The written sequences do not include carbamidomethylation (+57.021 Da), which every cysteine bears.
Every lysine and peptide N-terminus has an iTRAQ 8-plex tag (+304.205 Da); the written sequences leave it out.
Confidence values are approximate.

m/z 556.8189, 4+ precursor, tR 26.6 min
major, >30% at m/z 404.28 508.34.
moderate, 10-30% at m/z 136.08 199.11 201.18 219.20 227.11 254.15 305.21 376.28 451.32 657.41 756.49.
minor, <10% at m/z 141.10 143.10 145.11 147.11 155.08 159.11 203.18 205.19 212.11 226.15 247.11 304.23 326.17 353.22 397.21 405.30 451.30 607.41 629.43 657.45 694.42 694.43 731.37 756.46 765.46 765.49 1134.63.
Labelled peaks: 404.28 b1; 508.34 y2; 657.41 b4; 136.08 imm Y; 305.21 whole tag; 376.28 a1; 756.49 b5; 451.32 y1; 254.15 int(PGV); 326.17 int(PEV); 694.43 y4; 155.08 int(PG); 607.41 y3; 765.49 y5; 1134.63 b8
Likeliest peptide: VPGVVYTNPEVASVGK [almost certain]
PTMs: only the fixed ones
Molecular formula: C87[13C]14H166N24[15N]2O29
Explained intensity: 61%
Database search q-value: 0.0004
Order not fixed by the main ion series: P2-V4, Y6-N8, P9-V11

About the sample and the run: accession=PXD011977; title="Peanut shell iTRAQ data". Sample organism: Arachis hypogaea. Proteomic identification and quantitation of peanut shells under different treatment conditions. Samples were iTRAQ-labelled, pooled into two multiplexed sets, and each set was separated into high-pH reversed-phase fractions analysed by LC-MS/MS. Sample details: run type: fraction series; material: shell; extract: high-pH reversed-phase peptide fraction; itraq channels: mixed treatment conditions. Digested with trypsin. Measurements were performed with TripleTOF 5600 as the instrument.